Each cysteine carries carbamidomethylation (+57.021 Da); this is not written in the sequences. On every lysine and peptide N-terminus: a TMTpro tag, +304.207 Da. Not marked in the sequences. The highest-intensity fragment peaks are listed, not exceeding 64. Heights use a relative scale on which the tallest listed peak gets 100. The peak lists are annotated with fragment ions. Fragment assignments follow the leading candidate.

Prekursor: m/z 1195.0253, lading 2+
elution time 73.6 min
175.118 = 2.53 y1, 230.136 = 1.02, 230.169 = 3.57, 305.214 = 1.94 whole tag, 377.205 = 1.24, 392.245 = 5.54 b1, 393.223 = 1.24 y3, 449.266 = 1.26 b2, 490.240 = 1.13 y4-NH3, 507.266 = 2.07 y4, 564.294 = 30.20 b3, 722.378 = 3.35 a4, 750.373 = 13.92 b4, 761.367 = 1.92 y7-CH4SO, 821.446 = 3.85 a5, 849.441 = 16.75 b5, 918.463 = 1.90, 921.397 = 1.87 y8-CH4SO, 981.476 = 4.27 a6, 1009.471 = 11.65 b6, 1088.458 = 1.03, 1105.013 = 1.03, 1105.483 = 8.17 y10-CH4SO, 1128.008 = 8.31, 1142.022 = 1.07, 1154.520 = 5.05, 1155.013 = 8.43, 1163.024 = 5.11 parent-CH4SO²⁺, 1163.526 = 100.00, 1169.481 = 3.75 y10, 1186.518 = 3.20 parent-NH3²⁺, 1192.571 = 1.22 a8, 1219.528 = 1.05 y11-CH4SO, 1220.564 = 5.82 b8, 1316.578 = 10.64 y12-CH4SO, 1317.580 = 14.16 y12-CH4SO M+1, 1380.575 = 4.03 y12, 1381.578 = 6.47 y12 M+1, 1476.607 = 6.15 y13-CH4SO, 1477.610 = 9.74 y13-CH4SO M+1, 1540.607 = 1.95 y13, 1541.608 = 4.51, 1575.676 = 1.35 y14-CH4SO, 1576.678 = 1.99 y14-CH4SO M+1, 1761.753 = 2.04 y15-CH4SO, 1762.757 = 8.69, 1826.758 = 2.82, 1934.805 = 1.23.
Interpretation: SGDWVCPNPSCGNM[Oxidation]NFAR (prob. 99%)
Mods: oxidation on M14; Share of listed intensity explained: 56%; Cleavages seen: 10 of 17; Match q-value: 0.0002

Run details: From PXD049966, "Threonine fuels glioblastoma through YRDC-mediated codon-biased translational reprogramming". The analysed material came from Homo sapiens. Cell pellets lysed in NP-40 buffer with protease and phosphatase inhibitors; 50 µg protein trypsin-digested, TMTpro labelled, fractionated, and analysed on an Orbitrap Fusion Lumos with MS2 acquisition. Experimental condition: strain: GSC456; material: glioblastoma stem cells; health: glioblastoma; fraction: 04. Digestion of the proteins employed trypsin. The mass spectrometer used was Orbitrap Fusion Lumos, with HCD as the fragmentation method.